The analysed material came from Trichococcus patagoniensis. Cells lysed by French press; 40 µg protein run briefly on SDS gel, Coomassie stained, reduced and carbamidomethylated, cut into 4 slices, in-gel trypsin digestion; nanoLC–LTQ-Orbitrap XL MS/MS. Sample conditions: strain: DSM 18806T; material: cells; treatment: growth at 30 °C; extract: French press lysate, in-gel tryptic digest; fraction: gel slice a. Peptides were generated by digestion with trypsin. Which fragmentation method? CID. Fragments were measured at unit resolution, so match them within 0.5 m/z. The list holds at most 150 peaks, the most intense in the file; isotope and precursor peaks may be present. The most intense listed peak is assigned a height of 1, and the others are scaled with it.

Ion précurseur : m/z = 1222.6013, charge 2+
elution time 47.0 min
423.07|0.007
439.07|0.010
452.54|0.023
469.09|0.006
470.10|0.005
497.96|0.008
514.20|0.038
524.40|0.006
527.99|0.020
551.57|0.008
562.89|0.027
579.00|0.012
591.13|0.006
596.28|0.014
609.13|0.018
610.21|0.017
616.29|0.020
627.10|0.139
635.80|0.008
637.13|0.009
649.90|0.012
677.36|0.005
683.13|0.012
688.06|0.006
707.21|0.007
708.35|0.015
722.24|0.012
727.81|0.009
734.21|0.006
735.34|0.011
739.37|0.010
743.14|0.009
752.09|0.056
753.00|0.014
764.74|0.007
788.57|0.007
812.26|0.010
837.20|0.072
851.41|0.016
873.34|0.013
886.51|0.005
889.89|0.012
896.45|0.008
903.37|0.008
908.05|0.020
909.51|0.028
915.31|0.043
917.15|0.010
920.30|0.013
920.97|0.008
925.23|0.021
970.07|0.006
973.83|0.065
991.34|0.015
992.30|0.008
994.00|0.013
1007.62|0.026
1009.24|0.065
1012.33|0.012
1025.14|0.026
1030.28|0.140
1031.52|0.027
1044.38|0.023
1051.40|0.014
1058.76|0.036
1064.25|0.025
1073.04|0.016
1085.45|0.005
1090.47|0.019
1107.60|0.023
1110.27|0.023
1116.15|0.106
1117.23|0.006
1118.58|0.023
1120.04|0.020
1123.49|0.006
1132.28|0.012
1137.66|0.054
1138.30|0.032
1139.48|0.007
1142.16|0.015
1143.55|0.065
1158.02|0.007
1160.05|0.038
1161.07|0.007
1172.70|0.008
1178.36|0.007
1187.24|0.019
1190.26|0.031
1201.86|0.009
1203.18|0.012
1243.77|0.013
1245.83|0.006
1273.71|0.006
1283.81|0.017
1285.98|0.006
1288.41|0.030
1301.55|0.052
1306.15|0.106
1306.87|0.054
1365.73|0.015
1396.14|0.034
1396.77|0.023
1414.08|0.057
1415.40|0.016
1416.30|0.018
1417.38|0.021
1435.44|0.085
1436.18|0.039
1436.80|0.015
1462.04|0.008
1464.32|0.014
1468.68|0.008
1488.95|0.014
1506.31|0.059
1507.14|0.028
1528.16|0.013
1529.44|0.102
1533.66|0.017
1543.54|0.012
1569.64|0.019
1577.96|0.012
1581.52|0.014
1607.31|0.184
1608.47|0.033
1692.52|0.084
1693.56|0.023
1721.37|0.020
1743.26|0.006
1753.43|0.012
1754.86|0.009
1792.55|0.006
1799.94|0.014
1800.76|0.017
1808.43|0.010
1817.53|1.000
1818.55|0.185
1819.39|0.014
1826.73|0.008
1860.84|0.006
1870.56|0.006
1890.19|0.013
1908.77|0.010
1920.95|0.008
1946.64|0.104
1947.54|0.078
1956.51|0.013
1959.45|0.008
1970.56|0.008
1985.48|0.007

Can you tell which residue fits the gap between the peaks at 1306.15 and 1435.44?
A residue mass of 129.04, that of glutamate (E), matches the observed gap of 129.29.

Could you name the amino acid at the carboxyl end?
Lysine, K.

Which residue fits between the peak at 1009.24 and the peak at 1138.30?
The match is glutamate (E): gap 129.06, residue mass 129.04.

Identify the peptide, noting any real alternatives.
1) VIDGLEPITAEYLDYDTLM[+15.9949]EK (99%)

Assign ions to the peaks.
1817.53 y_15, 1818.55 y_15+i, 1607.31 y_13, 1030.28 y_8, 627.10 b_6, 1306.15 y_10, 1116.15 y_19^2, 1946.64 y_16, 1529.44 b_14, 1435.44 y_11, 1692.52 b_15, 1947.54 y_16+i, 837.20 b_8, 973.83 y_16^2, 1009.24 b_10, 1506.31 y_12, 752.09 y_6, 1301.55 b_12, 915.31 y_7, 1058.76 y_18^2, 1608.47 y_13+i, 1138.30 b_11, 1288.41 y_10-H2O, 1507.14 y_12+i, 1693.56 b_15+i, 1110.27 a_11, 1417.38 y_11-H2O, 753.00 y_6+i, 1139.48 b_11+i